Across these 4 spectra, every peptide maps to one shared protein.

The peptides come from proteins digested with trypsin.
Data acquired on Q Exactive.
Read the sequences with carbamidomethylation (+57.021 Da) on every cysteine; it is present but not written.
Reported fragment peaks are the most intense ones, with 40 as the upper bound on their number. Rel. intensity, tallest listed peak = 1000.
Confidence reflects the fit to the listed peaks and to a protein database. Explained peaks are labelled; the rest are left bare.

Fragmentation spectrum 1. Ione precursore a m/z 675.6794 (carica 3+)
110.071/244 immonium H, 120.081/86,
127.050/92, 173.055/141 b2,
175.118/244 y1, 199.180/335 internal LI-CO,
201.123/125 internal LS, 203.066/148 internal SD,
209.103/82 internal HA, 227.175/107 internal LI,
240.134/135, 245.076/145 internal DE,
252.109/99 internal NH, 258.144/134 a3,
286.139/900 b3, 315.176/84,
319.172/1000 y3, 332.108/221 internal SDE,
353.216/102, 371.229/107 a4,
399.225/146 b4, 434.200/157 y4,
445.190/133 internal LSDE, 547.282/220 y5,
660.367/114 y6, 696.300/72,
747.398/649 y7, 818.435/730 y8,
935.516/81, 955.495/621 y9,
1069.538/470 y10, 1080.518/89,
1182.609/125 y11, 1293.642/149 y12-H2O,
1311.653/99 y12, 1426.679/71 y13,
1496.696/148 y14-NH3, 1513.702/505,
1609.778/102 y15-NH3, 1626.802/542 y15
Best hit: GDLILSDELNHASIIDGSR
Estimated confidence: very high, 99%

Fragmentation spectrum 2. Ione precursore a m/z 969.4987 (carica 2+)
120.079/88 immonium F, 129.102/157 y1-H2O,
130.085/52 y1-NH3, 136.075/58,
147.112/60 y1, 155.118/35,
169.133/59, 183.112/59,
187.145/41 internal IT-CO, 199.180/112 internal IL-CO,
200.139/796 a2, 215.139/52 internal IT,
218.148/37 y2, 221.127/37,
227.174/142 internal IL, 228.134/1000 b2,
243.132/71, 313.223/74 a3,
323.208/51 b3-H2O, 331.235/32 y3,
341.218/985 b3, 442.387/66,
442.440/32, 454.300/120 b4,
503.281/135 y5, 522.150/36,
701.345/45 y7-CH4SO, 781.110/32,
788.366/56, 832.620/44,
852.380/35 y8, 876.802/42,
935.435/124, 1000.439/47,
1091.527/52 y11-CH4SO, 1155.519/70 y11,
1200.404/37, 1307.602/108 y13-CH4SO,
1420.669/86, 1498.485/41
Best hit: NILIITDGVFSM[Oxidation]DGDIAK
Estimated confidence: very high, 99%

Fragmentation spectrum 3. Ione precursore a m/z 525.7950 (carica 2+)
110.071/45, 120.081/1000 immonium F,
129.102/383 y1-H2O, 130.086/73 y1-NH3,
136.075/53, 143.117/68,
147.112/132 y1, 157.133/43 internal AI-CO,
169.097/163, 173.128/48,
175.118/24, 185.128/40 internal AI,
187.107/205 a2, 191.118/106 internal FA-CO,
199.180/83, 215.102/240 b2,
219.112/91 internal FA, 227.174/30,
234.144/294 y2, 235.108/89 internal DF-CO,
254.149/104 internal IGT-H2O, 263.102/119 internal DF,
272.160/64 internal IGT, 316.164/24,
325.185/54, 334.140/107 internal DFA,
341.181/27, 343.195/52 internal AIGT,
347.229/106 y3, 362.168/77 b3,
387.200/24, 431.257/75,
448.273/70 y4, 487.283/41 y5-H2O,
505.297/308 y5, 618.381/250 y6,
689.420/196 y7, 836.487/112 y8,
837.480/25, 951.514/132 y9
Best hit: VDFAIGTLSK
Estimated confidence: very high, 99%

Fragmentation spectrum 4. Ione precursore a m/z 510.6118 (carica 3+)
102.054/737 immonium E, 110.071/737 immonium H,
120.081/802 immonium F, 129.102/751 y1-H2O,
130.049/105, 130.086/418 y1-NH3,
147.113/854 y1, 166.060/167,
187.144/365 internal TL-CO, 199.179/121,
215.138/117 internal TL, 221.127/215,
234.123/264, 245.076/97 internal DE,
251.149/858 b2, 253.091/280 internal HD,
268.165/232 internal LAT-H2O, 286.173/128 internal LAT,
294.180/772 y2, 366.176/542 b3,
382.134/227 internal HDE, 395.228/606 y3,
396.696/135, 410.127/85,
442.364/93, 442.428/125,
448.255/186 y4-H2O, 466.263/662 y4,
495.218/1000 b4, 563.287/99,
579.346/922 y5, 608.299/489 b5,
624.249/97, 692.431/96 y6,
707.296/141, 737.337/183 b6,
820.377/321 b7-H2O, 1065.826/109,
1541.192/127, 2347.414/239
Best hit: IHDELETLLATFK
Estimated confidence: very high, 99%

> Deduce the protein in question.
8-amino-7-ketopelargonate synthase (HMPREF9195_00876, A0AA87NRD8, Treponema medium).

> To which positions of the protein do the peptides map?
IHDELETLLATFK (88-100), GDLILSDELNHASIIDGSR (126-144), NILIITDGVFSMDGDIAK (174-191), VDFAIGTLSK (234-243).

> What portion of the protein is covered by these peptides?
They cover 60 of 396 residues (15%).